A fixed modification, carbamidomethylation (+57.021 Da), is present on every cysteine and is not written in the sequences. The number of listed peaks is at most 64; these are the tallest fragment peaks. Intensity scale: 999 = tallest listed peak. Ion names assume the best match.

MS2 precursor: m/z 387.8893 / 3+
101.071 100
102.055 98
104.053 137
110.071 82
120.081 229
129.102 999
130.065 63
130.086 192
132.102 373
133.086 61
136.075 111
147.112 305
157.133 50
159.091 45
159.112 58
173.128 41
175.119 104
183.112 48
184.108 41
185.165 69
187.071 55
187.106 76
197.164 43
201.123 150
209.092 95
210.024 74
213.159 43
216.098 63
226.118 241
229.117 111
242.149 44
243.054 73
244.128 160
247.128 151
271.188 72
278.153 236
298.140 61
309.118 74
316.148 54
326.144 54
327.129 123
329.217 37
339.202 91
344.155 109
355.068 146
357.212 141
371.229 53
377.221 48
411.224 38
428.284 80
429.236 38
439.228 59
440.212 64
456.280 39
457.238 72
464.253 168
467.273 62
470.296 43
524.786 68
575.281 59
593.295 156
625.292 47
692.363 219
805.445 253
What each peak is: 147.112 y1, 278.153 y2, 377.221 y3, 464.253 y4, 593.295 y5, 692.363 y6, 805.445 y7, 467.273 y8^2, 524.786 y9^2, 229.117 b2, 357.212 b3, 470.296 b4, 129.102 y1-H2O, 130.086 y1-NH3, 575.281 y5-H2O, 339.202 b3-H2O, 201.123 a2, 329.217 a3, 298.140 internal-VES-H2O, 316.148 internal-VES, 429.236 internal-LVES, 456.280 internal-DKLV, 102.055 imm E, 104.053 imm M
Call: IDKLVESVMK
Confidence: very high
Other possibilities: none
Mass error: -1.2 ppm | Explained intensity: 51% | From protein: A-kinase anchor protein 4 (AKAP4, Q5JQC9) | Protein positions: 697-706 | Taxon: Homo sapiens | Residues whose order the peaks leave open: none

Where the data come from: The origin of the sample is Homo sapiens. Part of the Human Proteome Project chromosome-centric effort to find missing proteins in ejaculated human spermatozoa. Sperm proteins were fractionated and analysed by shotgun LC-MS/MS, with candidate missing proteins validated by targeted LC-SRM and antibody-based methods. Experimental condition: material: ejaculated spermatozoa. Precursors were fragmented using HCD.